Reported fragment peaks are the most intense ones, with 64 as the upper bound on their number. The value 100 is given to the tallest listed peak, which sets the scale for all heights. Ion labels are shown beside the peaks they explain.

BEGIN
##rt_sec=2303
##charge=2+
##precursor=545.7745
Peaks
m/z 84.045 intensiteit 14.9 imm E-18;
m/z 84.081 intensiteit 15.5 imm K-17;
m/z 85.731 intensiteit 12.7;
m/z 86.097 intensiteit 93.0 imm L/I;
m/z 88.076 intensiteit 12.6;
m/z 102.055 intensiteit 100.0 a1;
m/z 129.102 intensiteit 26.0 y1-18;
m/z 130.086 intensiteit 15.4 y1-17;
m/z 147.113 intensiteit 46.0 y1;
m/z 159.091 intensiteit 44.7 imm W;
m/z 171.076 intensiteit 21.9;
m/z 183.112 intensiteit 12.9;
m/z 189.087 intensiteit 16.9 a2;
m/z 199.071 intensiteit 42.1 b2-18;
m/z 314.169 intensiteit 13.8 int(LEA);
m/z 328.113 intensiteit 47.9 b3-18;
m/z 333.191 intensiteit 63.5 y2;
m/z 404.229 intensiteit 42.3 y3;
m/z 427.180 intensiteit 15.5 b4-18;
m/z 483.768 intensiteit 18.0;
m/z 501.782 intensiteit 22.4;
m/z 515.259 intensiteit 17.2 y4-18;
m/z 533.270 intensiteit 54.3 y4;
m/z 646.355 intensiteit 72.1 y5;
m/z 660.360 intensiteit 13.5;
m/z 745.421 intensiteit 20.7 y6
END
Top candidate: ESEVLEAWK (0.99)
Modifications: none
Monoisotopic mass: 1089.5342 Da
Share of listed intensity explained: 87%
Bond coverage: 6 of 8
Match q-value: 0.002
Order not fixed by the main ion series: E1-E3

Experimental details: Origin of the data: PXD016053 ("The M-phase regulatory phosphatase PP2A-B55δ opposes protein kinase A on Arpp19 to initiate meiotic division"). The sample is from Xenopus laevis. Protein cleavage by trypsin. The instrument was Q Exactive Plus.